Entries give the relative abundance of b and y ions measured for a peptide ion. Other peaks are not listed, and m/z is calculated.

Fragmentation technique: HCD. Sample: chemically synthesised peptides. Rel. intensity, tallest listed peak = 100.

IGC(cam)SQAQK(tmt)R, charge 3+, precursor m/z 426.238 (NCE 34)
171.113	4	b2
175.119	13	y1
330.721	2	y3++
366.240	5	y4++
430.269	4	y5++
473.785	20	y6++
553.801	21	y7++
582.311	100	y8++
731.473	2	y4
946.563	2	y6

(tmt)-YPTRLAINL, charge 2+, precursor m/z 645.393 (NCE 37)
132.102	4	y1
246.145	25	y2
359.229	3	y3
374.221	28	b4++
393.234	100	b1
400.753	3	y7++
430.266	3	y4
430.763	8	b5++
466.282	21	b6++
490.286	2	b2
522.824	21	b7++
543.350	2	y5
579.845	35	b8++
591.334	7	b3
699.451	4	y6
747.435	3	b4
800.499	3	y7
860.519	3	b5
897.552	91	y8
931.556	7	b6
1044.640	5	b7
1158.683	1	b8

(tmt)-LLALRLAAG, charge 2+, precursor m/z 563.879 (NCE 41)
147.076	11	y2
218.114	3	y3
331.198	1	y4
343.254	37	b1
398.784	32	b5++
455.326	10	b6++
456.338	39	b2
487.299	7	y5
490.845	10	b7++
526.363	8	b8++
527.375	100	b3
600.383	8	y6
640.460	31	b4
671.420	25	y7
784.504	47	y8
796.561	3	b5

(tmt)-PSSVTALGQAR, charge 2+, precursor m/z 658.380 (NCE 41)
175.119	100	y1
246.156	10	y2
374.215	5	y3
414.255	10	b2
431.236	12	y4
501.287	31	b3
544.320	12	y5
600.355	26	b4
615.357	14	y6
701.403	45	b5
716.405	17	y7
772.440	55	b6
815.473	10	y8
885.524	17	b7
902.505	12	y9
942.546	18	b8
989.537	18	y10
1070.604	7	b9

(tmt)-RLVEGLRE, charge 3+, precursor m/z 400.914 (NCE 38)
148.060	12	y1
193.639	40	b1++
250.181	7	b2++
299.716	7	b3++
304.162	10	y2
364.237	19	b4++
386.271	6	b1
392.748	46	b5++
417.246	7	y3
449.290	16	b6++
474.267	100	y4
527.340	5	b7++
603.310	45	y5
702.378	13	y6
727.466	3	b4
784.488	9	b5
815.462	8	y7

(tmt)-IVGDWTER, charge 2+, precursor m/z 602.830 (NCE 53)
175.119	100	y1
304.162	15	y2
343.254	65	b1
405.209	7	y3
442.323	17	b2
499.344	12	b3
591.289	29	y4
614.371	63	b4
763.337	2	y6
862.405	2	y7

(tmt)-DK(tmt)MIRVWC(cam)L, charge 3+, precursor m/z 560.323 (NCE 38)
132.102	30	y1
292.133	100	y2
345.197	73	b1
351.731	40	b2++
417.251	73	b3++
473.793	53	b4++
478.212	13	y3
551.844	33	b5++
601.378	20	b6++
667.886	100	y8++
694.418	17	b7++
733.381	17	y5
774.433	3	b8++
846.465	10	y6
977.506	17	y7

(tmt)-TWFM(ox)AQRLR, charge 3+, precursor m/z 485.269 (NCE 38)
175.119	70	y1
222.656	3	y3++
286.685	7	y4++
288.203	20	y2
322.204	22	y5++
331.218	34	b1
395.721	8	y6++
517.297	100	b2
562.295	3	y8++
572.363	5	y4
583.803	11	b7++
643.400	6	y5
664.366	63	b3
811.401	4	b4

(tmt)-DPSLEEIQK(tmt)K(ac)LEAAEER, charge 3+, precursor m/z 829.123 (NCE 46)
175.119	50	y1
304.162	43	y2
345.197	100	b1
409.206	2	y7++
433.204	4	y3
442.250	4	b2
504.241	6	y4
529.282	18	b3
575.278	21	y5
642.366	14	b4
704.321	7	y6
736.917	2	y10++
749.930	3	b9++
771.409	18	b5
817.405	7	y7
834.982	2	b10++
900.451	18	b6
956.046	1	b12++
987.511	6	y8
1013.535	4	b7
1141.594	3	b8
1344.768	1	y9

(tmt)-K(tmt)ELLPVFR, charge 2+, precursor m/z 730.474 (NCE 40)
175.119	96	y1
322.187	13	y2
421.256	4	y3
471.823	100	b4++
518.309	50	y4
520.349	33	b5++
569.884	32	b6++
587.428	26	b1
631.393	15	y5
643.418	10	b7++
716.471	60	b2
744.477	39	y6
829.555	63	b3
873.519	22	y7
942.639	68	b4
1039.692	4	b5
1138.760	14	b6

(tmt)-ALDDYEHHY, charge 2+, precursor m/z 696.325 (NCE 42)
182.081	2	y1
301.207	16	b1
319.140	28	y2
414.291	11	b2
456.199	2	y3
529.318	27	b3
537.259	1	b7++
644.345	100	b4
807.409	32	b5
936.451	45	b6
1073.510	4	b7

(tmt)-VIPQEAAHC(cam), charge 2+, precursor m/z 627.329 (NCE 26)
179.048	4	y1
316.107	41	y2
329.239	7	b1
387.145	10	y3
442.323	20	b2
458.182	5	y4
538.309	55	b8++
587.224	5	y5
796.477	12	b5
812.336	18	y7
867.514	23	b6
925.420	9	y8
938.551	100	b7

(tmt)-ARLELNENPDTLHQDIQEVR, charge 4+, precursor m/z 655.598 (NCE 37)
175.119	26	y1
229.158	4	b2++
274.187	56	y2
301.207	1	b1
350.221	11	b4++
403.230	7	y3
406.763	2	b5++
444.233	1	y7++
457.308	1	b2
463.785	12	b6++
484.248	1	y12+++
512.762	43	y8++
528.306	31	b7++
531.289	15	y4
569.304	4	y9++
578.311	7	b13+++
585.327	82	b8++
619.828	5	y10++
620.997	7	b14+++
633.854	9	b9++
644.373	37	y5
659.339	26	b15+++
691.367	100	b10++
697.034	4	b16+++
699.435	2	b4
725.868	6	y12++
739.720	3	b17+++
741.891	53	b11++
759.400	43	y6
782.734	1	b18+++
782.889	1	y13++
798.433	20	b12++
866.963	1	b13++
887.458	52	y7
926.562	2	b6
988.505	1	b15++
1024.517	19	y8
1055.605	3	b7
1137.601	2	y9
1169.648	7	b8
1381.727	1	b10